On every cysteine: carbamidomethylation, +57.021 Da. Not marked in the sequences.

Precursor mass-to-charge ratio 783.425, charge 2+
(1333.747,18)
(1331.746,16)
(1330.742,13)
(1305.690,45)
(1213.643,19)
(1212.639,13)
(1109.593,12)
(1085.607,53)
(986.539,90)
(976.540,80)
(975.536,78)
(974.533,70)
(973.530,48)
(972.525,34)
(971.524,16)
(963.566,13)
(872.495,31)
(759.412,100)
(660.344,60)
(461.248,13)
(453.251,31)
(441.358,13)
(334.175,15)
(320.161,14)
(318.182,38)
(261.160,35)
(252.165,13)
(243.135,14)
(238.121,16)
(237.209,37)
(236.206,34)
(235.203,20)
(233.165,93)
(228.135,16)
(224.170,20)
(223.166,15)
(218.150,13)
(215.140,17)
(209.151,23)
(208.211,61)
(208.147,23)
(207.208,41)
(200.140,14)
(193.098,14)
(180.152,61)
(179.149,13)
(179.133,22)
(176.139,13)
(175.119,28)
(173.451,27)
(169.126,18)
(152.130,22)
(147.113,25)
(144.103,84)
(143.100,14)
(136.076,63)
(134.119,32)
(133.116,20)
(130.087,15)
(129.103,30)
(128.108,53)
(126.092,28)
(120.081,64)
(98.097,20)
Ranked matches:
1. FIGYVNIVAQTANR: 99%
PTMs: none
Elemental formula: C71H112N20O20
Explained intensity: 35%
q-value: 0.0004
Residues the ladder does not order: F1-I2, A9-Q10, T11-N13
Fragment annotation: F immonium 120.08, Y immonium 136.08, y1 175.12, a2 233.17, b2 261.16, b3 318.18, internal GYV 320.16, internal IGY 334.18, y4 461.25, y6 660.34, y7 759.41, y8 872.50, y9 986.54, y10 1085.61, y12 1305.69

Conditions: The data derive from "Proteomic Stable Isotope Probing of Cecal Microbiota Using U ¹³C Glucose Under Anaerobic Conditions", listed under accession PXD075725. Sample conditions: organism: mouse cecal microbiota; treatment: 100% U-13C glucose labelling; medium: deoxygenated M9 medium with 0.3 g/L sodium thioglycolate; setting: anaerobic incubation. The proteins underwent trypsin digestion. The measurements used Orbitrap Fusion Lumos as the mass spectrometer and HCD for fragmentation.